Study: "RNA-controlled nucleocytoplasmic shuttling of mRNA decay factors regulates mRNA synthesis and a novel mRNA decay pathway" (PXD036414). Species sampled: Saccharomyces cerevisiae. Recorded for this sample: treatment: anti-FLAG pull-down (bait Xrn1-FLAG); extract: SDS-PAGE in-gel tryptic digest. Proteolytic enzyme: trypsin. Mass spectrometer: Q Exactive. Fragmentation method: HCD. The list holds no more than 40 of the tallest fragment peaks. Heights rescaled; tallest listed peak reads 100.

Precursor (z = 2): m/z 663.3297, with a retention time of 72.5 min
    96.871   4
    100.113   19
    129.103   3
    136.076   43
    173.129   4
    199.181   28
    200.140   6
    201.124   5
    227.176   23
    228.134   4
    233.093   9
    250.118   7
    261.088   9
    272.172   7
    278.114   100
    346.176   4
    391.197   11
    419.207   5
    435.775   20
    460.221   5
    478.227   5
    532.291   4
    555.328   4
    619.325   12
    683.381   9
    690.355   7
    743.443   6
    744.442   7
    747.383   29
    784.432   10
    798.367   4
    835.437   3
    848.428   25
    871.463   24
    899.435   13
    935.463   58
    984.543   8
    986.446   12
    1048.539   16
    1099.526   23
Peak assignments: b2 at 278.114; y9 at 935.463; imm(Y) at 136.076; y7 at 747.383; y8 at 848.428; y9-CH4SO at 871.463; y10 at 1048.539; y5 at 619.325; b3 at 391.197; y8-CH4SO at 784.432; b2-NH3 at 261.088; y7-CH4SO at 683.381; y10-CH4SO at 984.543; y6 at 690.355; y2 at 272.172; a2 at 250.118; int NI-CO at 200.140; int IS at 201.124; y3 at 419.207; b4-H2O at 460.221; b4 at 478.227; y5-CH4SO at 555.328; int IS-CO at 173.129; int NI at 228.134; y4 at 532.291
Best hit: YNISTGASIM[+15.9949]PR
Est. probability: 0.99
Modifications: oxidation on M10 | Precursor mass error: +0.2 ppm | Matched intensity: 70% | Neutral mass: 1324.645 Da | Order not shown by the fragments: Y1-N2, P11-R12